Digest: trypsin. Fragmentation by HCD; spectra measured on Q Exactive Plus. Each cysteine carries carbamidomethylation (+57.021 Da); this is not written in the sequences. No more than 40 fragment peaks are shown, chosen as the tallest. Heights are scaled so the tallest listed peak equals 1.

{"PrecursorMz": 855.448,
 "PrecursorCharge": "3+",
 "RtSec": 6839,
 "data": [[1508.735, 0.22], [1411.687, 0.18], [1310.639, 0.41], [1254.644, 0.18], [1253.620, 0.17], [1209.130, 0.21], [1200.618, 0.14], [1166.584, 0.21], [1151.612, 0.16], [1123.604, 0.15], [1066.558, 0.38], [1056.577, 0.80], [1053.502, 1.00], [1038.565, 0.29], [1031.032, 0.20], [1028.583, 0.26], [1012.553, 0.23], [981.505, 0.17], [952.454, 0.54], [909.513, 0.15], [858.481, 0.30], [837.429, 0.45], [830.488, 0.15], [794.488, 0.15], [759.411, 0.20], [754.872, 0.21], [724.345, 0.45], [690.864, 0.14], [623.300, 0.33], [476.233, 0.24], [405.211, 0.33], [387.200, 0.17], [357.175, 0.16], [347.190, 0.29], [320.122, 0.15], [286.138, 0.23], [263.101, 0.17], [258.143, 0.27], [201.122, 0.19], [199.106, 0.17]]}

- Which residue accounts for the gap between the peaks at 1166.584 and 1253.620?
  A residue mass of 87.032, that of serine (S), matches the observed gap of 87.036.

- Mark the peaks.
  internal PT: 199.11
internal SL: 201.12
y2-H2O: 258.14
b2: 263.10
internal DGL: 286.14
b3: 320.12
y3: 347.19
internal DGLA: 357.18
y4: 476.23
y5: 623.30
b14-H2O(2+): 690.86
y6: 724.35
y14(2+): 754.87
b7: 759.41
a8: 830.49
y7: 837.43
b8: 858.48
y8: 952.45
y18(2+): 981.51
a10: 1028.58
y19(2+): 1031.03
b10-H2O: 1038.57
y9: 1053.50
b10: 1056.58
y20(2+): 1066.56
y22(2+): 1151.61
y10: 1166.58
y23(2+): 1209.13
y11: 1253.62
y12: 1310.64
y13: 1411.69
y14: 1508.74

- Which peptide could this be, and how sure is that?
  FDGLAVRVPTPTGSLTDLTFQ(deam)AEK (99%)

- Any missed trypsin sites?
  1 skipped, after R7.

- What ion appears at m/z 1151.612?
  The ion at m/z 1151.612 is y22(2+), corresponding to the last 22 residues (GLAVRVPTPTGSLTDLTFQAEK), charge 2+.

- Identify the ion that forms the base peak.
  m/z 1053.502 represents y9, namely the last 9 residues (TDLTFQAEK), charge 1+.